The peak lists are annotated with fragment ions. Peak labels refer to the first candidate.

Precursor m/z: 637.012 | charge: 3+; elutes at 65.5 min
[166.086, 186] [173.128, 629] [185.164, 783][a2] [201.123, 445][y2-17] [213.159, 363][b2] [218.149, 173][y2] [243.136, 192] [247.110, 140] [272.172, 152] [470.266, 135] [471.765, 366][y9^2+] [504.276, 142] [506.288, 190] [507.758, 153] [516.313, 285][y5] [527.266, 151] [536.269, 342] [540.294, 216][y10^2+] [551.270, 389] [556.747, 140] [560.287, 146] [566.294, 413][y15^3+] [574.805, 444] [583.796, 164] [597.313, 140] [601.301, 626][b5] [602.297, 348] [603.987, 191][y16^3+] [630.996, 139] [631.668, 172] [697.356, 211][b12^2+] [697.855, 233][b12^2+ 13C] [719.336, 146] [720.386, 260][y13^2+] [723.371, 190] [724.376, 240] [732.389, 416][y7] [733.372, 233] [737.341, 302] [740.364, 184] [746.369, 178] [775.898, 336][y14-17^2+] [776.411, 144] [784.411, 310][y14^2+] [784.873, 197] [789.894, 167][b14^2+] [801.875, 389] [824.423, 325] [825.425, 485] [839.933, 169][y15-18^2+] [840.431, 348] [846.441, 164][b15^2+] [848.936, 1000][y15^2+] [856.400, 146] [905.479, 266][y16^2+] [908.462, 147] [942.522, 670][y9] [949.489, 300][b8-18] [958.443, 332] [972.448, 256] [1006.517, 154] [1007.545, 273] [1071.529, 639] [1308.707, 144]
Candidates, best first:
  VLEQMTKHPLTDQGIAK (0.99)
Calculated mass: 1908.0139 Da
Matched intensity: 46%
Backbone bonds with an ion: 11 of 16
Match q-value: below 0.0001
Protein: Probable transaldolase (tal, C0DBD3)
Observed mass: 1908.014 Da

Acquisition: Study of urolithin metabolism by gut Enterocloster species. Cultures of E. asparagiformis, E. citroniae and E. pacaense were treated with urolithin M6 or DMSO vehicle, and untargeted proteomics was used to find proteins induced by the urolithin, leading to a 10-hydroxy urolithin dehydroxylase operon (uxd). Experimental condition: material: cell lysate; treatment: vehicle (DMSO); time: 4 h. Proteins were proteolysed with trypsin. The instrument used was Orbitrap Fusion.